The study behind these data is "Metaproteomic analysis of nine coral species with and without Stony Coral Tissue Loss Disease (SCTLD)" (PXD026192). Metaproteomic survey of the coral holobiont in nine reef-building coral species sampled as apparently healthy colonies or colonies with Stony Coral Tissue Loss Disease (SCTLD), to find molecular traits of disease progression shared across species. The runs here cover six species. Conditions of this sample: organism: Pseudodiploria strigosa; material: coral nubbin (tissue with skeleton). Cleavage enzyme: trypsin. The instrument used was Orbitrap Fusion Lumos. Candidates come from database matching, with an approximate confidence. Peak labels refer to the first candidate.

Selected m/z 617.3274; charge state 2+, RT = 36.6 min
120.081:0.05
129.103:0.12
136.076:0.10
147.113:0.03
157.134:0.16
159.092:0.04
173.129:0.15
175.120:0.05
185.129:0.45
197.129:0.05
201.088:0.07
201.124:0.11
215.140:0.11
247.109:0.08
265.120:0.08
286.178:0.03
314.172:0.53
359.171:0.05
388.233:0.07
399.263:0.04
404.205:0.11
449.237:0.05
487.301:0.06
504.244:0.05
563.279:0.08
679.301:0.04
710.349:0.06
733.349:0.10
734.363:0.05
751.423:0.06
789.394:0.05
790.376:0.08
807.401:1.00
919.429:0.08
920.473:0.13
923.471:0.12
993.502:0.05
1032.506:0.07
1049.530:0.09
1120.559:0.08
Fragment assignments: imm. F (120.081), y1-H2O (129.103), y1 (147.113), a2 (157.134), b2 (185.129), internal-AE (201.088), a3 (286.178), b3 (314.172), internal-PFN (359.171), y7(2+) (404.205), y4 (449.237), y5 (563.279), y6 (710.349), y7-H2O (789.394), y7-NH3 (790.376), y7 (807.401), y9-NH3 (1032.506), y9 (1049.530), y10 (1120.559)
Ranking:
1) IAEIPFNSTNK, 50%
2) LAEIPFNSTNK, 50%
I/L variants: identical fragment masses.
Neutral mass: 1232.640 Da